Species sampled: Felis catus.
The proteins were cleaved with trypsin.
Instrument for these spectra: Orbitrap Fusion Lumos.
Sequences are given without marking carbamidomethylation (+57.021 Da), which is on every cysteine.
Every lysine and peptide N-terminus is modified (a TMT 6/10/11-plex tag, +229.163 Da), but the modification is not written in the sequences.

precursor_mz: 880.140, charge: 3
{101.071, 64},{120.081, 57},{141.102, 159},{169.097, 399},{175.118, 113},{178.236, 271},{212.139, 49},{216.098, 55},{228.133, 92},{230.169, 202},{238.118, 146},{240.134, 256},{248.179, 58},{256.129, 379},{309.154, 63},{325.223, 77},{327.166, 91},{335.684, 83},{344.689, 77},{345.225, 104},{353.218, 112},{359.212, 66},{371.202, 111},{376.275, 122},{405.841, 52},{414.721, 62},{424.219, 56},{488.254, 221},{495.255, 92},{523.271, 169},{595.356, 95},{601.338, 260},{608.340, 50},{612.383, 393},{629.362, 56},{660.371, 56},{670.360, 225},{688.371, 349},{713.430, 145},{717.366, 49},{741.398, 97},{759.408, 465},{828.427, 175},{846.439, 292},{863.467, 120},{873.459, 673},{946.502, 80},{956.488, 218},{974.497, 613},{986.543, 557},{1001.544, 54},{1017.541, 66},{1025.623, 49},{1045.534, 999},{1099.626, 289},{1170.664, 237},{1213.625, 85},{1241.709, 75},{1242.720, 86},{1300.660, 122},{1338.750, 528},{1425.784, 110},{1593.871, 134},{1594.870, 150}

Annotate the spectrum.
101.071 [Q immonium], 141.102 [int. AP-CO], 169.097 [int. AP], 175.118 [y1+], 216.098 [int. SQ], 228.133 [int. GLG], 230.169 [cleaved tag], 238.118 [int. PAS-H2O], 240.134 [int. APA], 256.129 [int. PAS], 327.166 [int. APAS], 345.225 [y3+], 353.218 [int. PAAL], 359.212 [b1+], 424.219 [int. PASPA], 488.254 [b2+], 495.255 [int. PASPAA], 595.356 [y6-NH3+], 601.338 [b3+], 612.383 [y6+], 660.371 [a4+], 670.360 [b4-H2O+], 688.371 [b4+], 713.430 [y7+], 741.398 [b5-H2O+], 759.408 [b5+], 828.427 [b6-H2O+], 846.439 [b6+], 873.459 [y8+], 946.502 [a7+], 956.488 [b7-H2O+], 974.497 [b7+], 986.543 [y9+], 1017.541 [a8+], 1045.534 [b8+], 1099.626 [y10+], 1170.664 [y11+], 1213.625 [b10+], 1241.709 [y12+], 1242.720 [y12+ isotope], 1300.660 [b11+], 1338.750 [y13+], 1425.784 [y14+], 1593.871 [y16+], 1594.870 [y16+ isotope]

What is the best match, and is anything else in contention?
EELSASQAPASPAALLCTPGLGLR (0.99)

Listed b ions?
b1, b2, b3, b4, b5, b6, b7, b8, b10 and b11.

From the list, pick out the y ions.
y1, y3, y6, y7, y8, y9, y10, y11, y12, y13, y14 and y16.

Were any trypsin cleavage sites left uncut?
Missed cleavages: none.

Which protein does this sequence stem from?
Major facilitator superfamily (MFS) profile domain-containing protein (SLC22A12, A0ABI7ZDX3), residues 326 to 349.